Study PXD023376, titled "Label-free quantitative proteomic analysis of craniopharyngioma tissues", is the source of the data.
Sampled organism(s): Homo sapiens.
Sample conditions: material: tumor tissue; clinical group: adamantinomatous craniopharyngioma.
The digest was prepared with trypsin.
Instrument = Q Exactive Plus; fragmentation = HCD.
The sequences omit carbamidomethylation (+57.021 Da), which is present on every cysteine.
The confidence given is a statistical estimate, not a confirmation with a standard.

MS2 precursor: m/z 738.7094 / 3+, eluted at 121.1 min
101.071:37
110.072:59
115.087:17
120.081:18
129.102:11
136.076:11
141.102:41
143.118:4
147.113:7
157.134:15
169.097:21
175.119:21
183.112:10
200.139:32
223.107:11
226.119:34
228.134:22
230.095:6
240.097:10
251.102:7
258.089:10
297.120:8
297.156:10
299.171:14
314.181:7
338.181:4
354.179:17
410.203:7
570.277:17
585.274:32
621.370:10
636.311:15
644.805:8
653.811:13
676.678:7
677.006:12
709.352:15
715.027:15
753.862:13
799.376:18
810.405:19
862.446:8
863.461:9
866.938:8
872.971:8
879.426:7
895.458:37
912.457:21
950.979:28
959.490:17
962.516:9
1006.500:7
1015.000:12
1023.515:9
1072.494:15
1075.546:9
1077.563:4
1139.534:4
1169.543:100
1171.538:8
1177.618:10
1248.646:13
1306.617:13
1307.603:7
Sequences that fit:
- APQQGLLSLHPCLYSTLCR (99%)
Molecular formula: C96H156N28O28S2; Precursor mass error: -1.0 ppm; Bond coverage: 14 of 18; Taxon: Homo sapiens; Precursor neutral mass: 2213.106 Da; Order taken from the database: S8-L9, S15-C18
Fragment ions:
| m/z | ion |
|---|---|
| 101.071 | Q immonium |
| 110.072 | H immonium |
| 136.076 | Y immonium |
| 141.102 | a(2) |
| 169.097 | b(2) |
| 175.119 | y(1) |
| 223.107 | int. YS-CO |
| 226.119 | int. PQ |
| 230.095 | int. PC-CO |
| 251.102 | int. YS |
| 258.089 | int. PC |
| 297.156 | b(3) |
| 299.171 | int. QGL |
| 338.181 | int. SLH |
| 354.179 | int. PQQ |
| 585.274 | y(9)^2 |
| 636.311 | y(5) |
| 644.805 | y(10)-H2O^2 |
| 653.811 | y(10)^2 |
| 715.027 | y(18)^3 |
| 753.862 | y(12)^2 |
| 799.376 | y(6) |
| 810.405 | y(13)^2 |
| 866.938 | y(14)^2 |
| 895.458 | y(15)^2 |
| 912.457 | y(7) |
| 950.979 | y(16)-NH3^2 |
| 959.490 | y(16)^2 |
| 1015.000 | y(17)-NH3^2 |
| 1023.515 | y(17)^2 |
| 1072.494 | y(8) |
| 1169.543 | y(9) |
| 1306.617 | y(10) |